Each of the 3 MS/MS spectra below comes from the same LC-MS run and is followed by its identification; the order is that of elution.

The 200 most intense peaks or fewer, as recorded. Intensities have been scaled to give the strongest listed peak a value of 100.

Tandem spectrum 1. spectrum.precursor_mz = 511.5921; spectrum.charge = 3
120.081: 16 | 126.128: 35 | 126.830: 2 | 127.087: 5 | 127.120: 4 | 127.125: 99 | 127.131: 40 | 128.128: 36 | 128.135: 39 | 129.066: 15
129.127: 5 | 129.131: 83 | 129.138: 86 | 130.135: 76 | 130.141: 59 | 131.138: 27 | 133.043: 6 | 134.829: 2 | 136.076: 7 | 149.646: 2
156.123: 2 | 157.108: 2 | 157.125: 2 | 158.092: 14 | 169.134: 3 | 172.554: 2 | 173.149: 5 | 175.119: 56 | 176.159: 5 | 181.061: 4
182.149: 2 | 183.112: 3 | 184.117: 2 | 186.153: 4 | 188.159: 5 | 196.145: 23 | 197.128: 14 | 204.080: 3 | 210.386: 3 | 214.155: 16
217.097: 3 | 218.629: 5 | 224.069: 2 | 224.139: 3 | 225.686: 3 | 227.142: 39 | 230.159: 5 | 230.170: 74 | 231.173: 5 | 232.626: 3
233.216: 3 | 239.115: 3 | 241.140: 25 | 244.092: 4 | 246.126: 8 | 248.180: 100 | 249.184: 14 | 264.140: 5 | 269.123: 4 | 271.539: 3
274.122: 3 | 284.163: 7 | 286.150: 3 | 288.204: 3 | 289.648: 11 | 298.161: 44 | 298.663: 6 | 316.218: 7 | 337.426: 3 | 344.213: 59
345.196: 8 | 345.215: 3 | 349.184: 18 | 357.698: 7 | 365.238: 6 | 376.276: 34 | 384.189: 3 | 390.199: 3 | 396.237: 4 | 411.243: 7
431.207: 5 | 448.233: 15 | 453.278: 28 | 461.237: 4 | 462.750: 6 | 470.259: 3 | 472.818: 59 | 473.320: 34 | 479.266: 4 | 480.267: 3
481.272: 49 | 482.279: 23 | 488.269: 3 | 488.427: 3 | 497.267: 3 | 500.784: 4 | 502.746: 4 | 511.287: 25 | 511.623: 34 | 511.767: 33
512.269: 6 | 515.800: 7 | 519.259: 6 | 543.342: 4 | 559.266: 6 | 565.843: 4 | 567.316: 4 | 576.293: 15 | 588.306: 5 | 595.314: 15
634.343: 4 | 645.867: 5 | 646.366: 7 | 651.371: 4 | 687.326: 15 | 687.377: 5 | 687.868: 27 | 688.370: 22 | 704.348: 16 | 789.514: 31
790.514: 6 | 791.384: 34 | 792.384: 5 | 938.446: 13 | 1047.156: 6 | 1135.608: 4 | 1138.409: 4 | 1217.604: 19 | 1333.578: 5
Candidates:
  [+229.1629]-NHNFSQQC[+57.0215]LR [99%]
Labelled peaks:
120.081,imm F
126.128,tag reporter
127.120,tag reporter
127.125,tag reporter
127.131,tag reporter
128.128,tag reporter
128.135,tag reporter
129.127,tag reporter
129.131,tag reporter
129.138,tag reporter
130.135,tag reporter
130.141,tag reporter
131.138,tag reporter
133.043,imm C(cam)
157.108,y(1)-H2O
158.092,y(1)-NH3
175.119,y(1)
230.170,whole tag
231.173,whole tag iso1
232.626,b(2)-NH3²⁺
241.140,b(2)²⁺
288.204,y(2)
289.648,b(3)-NH3²⁺
298.161,b(3)²⁺
298.663,b(3)²⁺ iso1
316.218,a(1)
344.213,b(1)
345.215,b(1) iso1
431.207,y(3)-NH3
448.233,y(3)
453.278,a(2)
481.272,b(2)
482.279,b(2) iso1
559.266,y(4)-NH3
567.316,a(3)
576.293,y(4)
595.314,b(3)
687.326,y(5)-NH3
704.348,y(5)
791.384,y(6)
792.384,y(6) iso1
938.446,y(7)

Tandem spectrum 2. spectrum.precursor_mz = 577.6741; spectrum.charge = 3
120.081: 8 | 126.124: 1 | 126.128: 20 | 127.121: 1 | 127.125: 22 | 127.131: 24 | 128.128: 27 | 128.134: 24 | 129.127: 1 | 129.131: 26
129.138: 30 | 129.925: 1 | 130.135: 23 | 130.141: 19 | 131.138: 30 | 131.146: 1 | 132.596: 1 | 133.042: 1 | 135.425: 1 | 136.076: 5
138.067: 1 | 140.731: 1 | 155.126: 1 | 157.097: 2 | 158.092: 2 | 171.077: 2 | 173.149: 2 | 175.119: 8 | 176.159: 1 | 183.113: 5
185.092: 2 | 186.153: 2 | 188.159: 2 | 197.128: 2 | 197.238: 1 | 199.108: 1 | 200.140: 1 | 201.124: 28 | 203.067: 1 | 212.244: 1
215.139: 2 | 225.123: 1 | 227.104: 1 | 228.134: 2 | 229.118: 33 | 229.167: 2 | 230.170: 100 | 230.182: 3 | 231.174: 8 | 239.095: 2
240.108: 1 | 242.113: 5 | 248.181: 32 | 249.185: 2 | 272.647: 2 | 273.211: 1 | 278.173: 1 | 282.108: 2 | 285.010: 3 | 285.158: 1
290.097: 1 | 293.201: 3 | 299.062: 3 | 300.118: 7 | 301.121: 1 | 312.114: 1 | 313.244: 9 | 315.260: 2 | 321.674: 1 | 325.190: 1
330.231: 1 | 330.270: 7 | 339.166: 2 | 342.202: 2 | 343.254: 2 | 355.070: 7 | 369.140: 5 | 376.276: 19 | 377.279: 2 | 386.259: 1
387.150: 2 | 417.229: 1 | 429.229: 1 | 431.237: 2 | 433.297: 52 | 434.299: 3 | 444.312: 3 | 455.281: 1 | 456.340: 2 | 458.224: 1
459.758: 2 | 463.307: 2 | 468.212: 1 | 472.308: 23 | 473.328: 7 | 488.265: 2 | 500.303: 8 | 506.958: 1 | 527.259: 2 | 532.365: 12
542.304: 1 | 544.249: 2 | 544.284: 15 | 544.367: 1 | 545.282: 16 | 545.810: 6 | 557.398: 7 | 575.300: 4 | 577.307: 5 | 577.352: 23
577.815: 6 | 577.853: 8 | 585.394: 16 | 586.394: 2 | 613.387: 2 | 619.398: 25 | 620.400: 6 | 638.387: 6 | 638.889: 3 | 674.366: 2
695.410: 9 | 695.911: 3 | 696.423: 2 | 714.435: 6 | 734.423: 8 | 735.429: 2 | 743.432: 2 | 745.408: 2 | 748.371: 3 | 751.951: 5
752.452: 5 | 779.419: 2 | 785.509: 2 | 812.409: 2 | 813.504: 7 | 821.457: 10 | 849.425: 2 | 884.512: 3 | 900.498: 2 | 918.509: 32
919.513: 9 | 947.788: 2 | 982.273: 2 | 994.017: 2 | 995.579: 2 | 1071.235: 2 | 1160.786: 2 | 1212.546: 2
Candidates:
  VELNK[+229.1629]PSDSVGK[+229.1629] [99%]
Labelled peaks:
126.124,tag reporter
126.128,tag reporter
127.121,tag reporter
127.125,tag reporter
127.131,tag reporter
128.128,tag reporter
128.134,tag reporter
129.127,tag reporter
129.131,tag reporter
129.138,tag reporter
130.135,tag reporter
130.141,tag reporter
131.138,tag reporter
131.146,tag reporter
201.124,a(2)
229.118,b(2)
230.170,whole tag
231.174,whole tag iso1
282.108,internal PSD-H2O
290.097,internal SDS
300.118,internal PSD
301.121,internal PSD iso1
342.202,b(3)
376.276,y(1)
377.279,y(1) iso1
387.150,internal PSDS
433.297,y(2)
434.299,y(2) iso1
459.758,y(7)²⁺
532.365,y(3)
585.394,internal LNK[+229.1629]
586.394,internal LNK[+229.1629] iso1
619.398,y(4)
620.400,y(4) iso1
638.387,y(8)²⁺
638.889,y(8)²⁺ iso1
695.410,y(9)²⁺
695.911,y(9)²⁺ iso1
714.435,internal ELNK[+229.1629]
734.423,y(5)
735.429,y(5) iso1
743.432,y(10)-NH3²⁺
751.951,y(10)²⁺
752.452,y(10)²⁺ iso1
785.509,a(5)
813.504,b(5)
821.457,y(6)
900.498,y(7)-H2O
918.509,y(7)
919.513,y(7) iso1

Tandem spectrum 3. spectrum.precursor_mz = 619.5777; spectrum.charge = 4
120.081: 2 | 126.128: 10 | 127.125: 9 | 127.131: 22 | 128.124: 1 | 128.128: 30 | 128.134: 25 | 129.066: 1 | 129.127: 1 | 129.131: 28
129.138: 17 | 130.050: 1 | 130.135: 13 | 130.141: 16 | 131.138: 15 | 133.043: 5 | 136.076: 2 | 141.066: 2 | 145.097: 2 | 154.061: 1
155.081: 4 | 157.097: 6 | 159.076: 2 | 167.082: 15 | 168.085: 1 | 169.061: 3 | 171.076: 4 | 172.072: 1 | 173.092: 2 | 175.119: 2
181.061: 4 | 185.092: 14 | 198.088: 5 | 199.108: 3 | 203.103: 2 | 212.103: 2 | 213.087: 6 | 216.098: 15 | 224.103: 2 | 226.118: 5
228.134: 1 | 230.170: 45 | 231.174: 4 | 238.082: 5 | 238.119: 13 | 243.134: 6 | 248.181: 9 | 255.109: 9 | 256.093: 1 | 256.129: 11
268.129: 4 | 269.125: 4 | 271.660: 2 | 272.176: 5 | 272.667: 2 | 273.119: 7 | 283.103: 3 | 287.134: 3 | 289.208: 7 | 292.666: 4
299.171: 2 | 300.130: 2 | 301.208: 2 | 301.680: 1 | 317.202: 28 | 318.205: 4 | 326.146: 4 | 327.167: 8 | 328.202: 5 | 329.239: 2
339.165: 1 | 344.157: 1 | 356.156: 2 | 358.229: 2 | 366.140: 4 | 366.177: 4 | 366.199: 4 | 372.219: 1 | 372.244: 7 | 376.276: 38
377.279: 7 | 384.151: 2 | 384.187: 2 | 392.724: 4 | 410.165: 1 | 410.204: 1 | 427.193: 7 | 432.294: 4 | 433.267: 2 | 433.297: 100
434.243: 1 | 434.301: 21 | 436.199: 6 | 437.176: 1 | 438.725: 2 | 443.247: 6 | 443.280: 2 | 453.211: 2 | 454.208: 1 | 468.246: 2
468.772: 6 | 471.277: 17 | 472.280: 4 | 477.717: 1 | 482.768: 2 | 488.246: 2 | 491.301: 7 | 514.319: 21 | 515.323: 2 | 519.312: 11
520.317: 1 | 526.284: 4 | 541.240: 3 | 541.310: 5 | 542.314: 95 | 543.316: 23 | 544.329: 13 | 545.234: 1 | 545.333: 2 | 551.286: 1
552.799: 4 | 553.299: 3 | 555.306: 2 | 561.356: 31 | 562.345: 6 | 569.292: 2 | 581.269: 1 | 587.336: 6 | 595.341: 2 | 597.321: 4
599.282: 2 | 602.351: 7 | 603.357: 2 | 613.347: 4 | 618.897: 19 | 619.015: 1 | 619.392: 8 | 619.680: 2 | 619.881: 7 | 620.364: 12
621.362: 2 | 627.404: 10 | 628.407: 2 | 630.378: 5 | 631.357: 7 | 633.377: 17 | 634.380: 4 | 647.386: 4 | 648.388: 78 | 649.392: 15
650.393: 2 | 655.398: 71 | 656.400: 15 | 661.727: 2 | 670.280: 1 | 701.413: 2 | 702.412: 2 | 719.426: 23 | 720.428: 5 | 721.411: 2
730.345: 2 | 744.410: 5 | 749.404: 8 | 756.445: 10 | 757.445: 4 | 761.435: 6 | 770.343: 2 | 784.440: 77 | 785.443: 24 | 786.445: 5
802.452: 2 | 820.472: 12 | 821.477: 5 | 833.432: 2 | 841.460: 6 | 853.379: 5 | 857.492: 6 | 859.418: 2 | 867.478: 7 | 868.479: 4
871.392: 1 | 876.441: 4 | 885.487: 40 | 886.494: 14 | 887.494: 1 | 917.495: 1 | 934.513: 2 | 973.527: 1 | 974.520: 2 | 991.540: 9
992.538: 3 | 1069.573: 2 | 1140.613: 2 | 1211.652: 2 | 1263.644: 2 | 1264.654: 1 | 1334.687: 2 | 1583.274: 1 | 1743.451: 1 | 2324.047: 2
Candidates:
  [+229.1629]-SPGALETPSAAGSQGNTASQGK[+229.1629] via the M+1 peak [99%]
Labelled peaks:
126.128,tag reporter
127.125,tag reporter
127.131,tag reporter
128.124,tag reporter
128.128,tag reporter
128.134,tag reporter
129.066,internal GA
129.127,tag reporter
129.131,tag reporter
129.138,tag reporter
130.135,tag reporter
130.141,tag reporter
131.138,tag reporter
141.066,internal SA-H2O
145.097,internal TA-CO
155.081,internal PG
157.097,internal PS-CO
159.076,internal SA
167.082,internal PS-H2O
168.085,internal PS-H2O iso1
172.072,internal GN
173.092,internal TA
185.092,internal PS
198.088,internal SQ-H2O
199.108,internal TP
216.098,internal SQ
226.118,internal PGA
230.170,whole tag
231.174,whole tag iso1
238.119,internal PSA-H2O
243.134,internal LE
255.109,internal GSQ-H2O
256.129,internal PSA
269.125,internal NTA-H2O
272.667,y(3)-NH3²⁺
273.119,internal GSQ
287.134,internal NTA
289.208,a(1)
300.130,internal QGN
317.202,b(1)
318.205,b(1) iso1
327.167,internal PSAA
344.157,internal AGSQ
376.276,y(1)
377.279,y(1) iso1
384.187,internal PSAAG
433.297,y(2)
434.301,y(2) iso1
443.280,a(3)
468.246,internal PGALE
471.277,b(3)
472.280,b(3) iso1
514.319,a(4)
515.323,a(4) iso1
542.314,b(4)
543.316,b(4) iso1
544.329,y(3)-NH3
545.333,y(3)-NH3 iso1
561.356,y(3)
569.292,internal PGALET
627.404,a(5)
628.407,a(5) iso1
630.378,y(4)-H2O
631.357,y(4)-NH3
648.388,y(4)
649.392,y(4) iso1
650.393,y(4) iso2
655.398,b(5)
656.400,b(5) iso1
701.413,y(5)-H2O
702.412,y(5)-H2O iso1
719.426,y(5)
720.428,y(5) iso1
756.445,a(6)
757.445,a(6) iso1
784.440,b(6)
785.443,b(6) iso1
786.445,b(6) iso2
820.472,y(6)
821.477,y(6) iso1
857.492,a(7)
867.478,b(7)-H2O
868.479,b(7)-H2O iso1
885.487,b(7)
886.494,b(7) iso1
887.494,b(7) iso2
917.495,y(7)-NH3
934.513,y(7)
973.527,y(8)-H2O
974.520,y(8)-NH3
991.540,y(8)
992.538,y(8) iso1
1069.573,b(9)
1140.613,b(10)
1211.652,b(11)
1263.644,y(11)
1264.654,y(11) iso1
1334.687,y(12)

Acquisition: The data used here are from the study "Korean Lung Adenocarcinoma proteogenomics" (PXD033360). Organism: Homo sapiens. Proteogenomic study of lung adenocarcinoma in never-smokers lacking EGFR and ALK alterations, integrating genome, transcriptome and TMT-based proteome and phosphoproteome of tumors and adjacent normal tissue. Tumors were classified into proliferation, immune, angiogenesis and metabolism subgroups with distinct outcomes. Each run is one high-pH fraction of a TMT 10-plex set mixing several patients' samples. Sample conditions: material: lung tissue; clinical group: never-smoker lung adenocarcinoma without EGFR or ALK alteration; extract: tryptic peptides, high-pH reversed-phase fraction, global proteome; fraction: 10. The proteins were cleaved with trypsin. Mass spectrometer Q Exactive, fragmentation HCD.